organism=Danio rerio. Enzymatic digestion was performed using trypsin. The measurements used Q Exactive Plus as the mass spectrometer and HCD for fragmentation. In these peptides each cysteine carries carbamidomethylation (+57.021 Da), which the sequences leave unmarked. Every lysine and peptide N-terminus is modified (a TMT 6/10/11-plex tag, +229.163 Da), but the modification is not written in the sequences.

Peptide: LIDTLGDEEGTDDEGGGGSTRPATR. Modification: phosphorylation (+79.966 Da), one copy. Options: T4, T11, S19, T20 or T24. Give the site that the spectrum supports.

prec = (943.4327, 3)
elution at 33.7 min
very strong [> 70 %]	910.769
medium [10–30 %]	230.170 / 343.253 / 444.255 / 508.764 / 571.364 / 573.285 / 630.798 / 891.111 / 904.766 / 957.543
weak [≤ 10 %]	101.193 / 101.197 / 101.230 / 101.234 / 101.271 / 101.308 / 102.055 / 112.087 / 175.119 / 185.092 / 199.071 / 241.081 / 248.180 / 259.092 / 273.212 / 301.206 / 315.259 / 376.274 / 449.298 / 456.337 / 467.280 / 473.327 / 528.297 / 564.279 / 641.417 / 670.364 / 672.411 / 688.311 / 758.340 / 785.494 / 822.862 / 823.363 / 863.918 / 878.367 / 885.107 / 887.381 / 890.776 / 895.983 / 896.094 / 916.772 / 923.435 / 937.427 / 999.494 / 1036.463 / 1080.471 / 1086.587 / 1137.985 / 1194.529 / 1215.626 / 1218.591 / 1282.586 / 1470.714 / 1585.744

The observation of b4 at 672.411, b5 at 785.494 and b7 at 957.543 is consistent with T11 and inconsistent with T4. The assignment to T11 agrees with y11++ at 508.764, y12++ at 573.285 and y13++ at 630.798, while the assignment to S19 does not. The observation of y11++ at 508.764, y12++ at 573.285 and y13++ at 630.798 is consistent with T11 and inconsistent with T20. T11 bears the modification, and the peptide is LIDTLGDEEGT(+79.97)DDEGGGGSTRPATR.

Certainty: 99%
Explained peaks:
102.055  immonium E
112.087  immonium R-NH3
175.119  y1
230.170  whole tag
241.081  internal-EE-H2O
259.092  internal-EE
315.259  a1
343.253  b1
444.255  y4
456.337  b2
508.764  y11++
564.279  y12-H2O++
571.364  b3
573.285  y12++
630.798  y13++
672.411  b4
688.311  y14++
758.340  y16-H3PO4++
785.494  b5
822.862  y17-H3PO4++
823.363  y17-H3PO4++ 13C
887.381  y18-H3PO4++
910.769  precursor-H3PO4+++
937.427  precursor-H2O+++
957.543  b7
999.494  y11-NH3
1080.471  y22-H3PO4++
1086.587  b8
1137.985  y23-H3PO4++
1194.529  y24-H3PO4++
1215.626  b9
1470.714  b12-H3PO4
1585.744  b13-H3PO4